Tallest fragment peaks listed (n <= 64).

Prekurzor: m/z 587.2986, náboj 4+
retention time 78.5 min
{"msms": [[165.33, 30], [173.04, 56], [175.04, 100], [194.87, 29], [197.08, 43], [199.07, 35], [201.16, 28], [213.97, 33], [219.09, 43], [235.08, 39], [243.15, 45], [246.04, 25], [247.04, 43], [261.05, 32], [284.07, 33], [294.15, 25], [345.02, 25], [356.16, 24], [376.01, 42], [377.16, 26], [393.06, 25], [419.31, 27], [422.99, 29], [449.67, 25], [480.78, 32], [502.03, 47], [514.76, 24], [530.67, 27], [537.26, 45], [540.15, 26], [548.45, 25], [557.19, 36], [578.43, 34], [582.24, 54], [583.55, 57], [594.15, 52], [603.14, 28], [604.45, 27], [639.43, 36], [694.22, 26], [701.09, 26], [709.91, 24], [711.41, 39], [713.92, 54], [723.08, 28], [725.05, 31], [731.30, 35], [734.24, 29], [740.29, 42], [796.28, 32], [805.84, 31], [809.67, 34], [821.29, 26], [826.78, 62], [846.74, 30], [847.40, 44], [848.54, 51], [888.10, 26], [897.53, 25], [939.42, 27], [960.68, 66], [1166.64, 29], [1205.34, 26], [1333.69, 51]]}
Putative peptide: YNDFVVFQEMLLHKFPYR
Probability: 0.99
Calculated monoisotopic mass: 2345.1667 Da
Precursor error: -0.6 ppm
Backbone bonds with an ion: 9 of 17
Protein's organism: Homo sapiens
Precursor neutral mass: 2345.165 Da
Order taken from the database: Y1-D3, V5-F7, E9-L11, F15-Y17
Labelled peaks: 175.04 [y(1)], 261.05 [b(2)-NH3], 356.16 [y(5)^2], 393.06 [b(3)], 480.78 [y(7)^2], 537.26 [y(12)^3 or y(8)^2], 540.15 [b(4)], 582.24 [y(4)], 603.14 [y(9)^2 or y(14)^3], 694.22 [b(11)^2], 725.05 [b(17)^3], 731.30 [y(11)^2], 847.40 [y(6)], 960.68 [y(7)], 1333.69 [y(10)]

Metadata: Sample from Homo sapiens. Sample details: strain: U2OS; material: cell lysate immunoprecipitate; treatment: neocarzinostatin; time: 30 min; antibody: S2P-RNAPII; extract: immunoprecipitation, on-bead digestion. Proteolysis was carried out with trypsin. Fragmentation was carried out by HCD, with Orbitrap Fusion Lumos as the instrument. MS2 resolution: low (0.5 m/z tolerance).